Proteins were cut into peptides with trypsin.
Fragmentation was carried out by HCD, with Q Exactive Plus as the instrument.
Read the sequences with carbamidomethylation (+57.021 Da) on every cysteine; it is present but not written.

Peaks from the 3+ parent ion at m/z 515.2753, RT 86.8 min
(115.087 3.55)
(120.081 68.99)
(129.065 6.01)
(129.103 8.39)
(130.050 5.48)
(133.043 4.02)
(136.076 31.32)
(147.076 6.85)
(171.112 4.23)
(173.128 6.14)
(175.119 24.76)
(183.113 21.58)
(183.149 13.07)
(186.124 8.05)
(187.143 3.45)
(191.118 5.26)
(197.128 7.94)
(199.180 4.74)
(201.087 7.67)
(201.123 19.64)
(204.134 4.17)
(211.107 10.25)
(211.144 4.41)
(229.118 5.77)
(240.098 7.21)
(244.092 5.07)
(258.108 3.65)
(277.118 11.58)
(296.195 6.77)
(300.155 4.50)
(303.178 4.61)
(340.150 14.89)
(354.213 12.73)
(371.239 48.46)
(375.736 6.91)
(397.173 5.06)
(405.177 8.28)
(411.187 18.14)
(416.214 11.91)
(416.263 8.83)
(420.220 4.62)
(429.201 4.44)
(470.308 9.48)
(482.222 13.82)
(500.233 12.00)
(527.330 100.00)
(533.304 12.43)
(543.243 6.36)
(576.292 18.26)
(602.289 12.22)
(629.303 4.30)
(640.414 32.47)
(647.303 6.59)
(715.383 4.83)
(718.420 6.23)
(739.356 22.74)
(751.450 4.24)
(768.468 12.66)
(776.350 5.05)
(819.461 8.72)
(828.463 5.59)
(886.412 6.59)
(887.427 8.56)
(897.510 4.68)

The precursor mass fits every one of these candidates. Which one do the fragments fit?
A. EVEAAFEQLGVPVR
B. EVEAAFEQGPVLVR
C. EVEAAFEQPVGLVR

A.

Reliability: very high
Peak labels:
120.081: imm F
175.119: y1+
186.124: y3++
197.128: VP internal
201.087: EA internal
201.123: a2+
211.107: b2-H2O+
229.118: b2+
240.098: EQ-H2O internal
258.108: EQ internal
277.118: FE internal
296.195: VPV internal
340.150: b3-H2O+
354.213: y3-NH3+
371.239: y3+
405.177: FEQ internal
411.187: b4-H2O+
429.201: b4+
470.308: y4+
482.222: b5-H2O+
500.233: b5+
527.330: y5+
640.414: y6+
647.303: b6+
751.450: y7-NH3+
768.468: y7+
776.350: b7+
897.510: y8+
Looks chimeric with: IGEDQLFYCLQR [z=3] - b2+ 171.112, b3+ 300.155, y2+ 303.178, y3+ 416.263, b5+ 543.243, y4+ 576.292, y5+ 739.356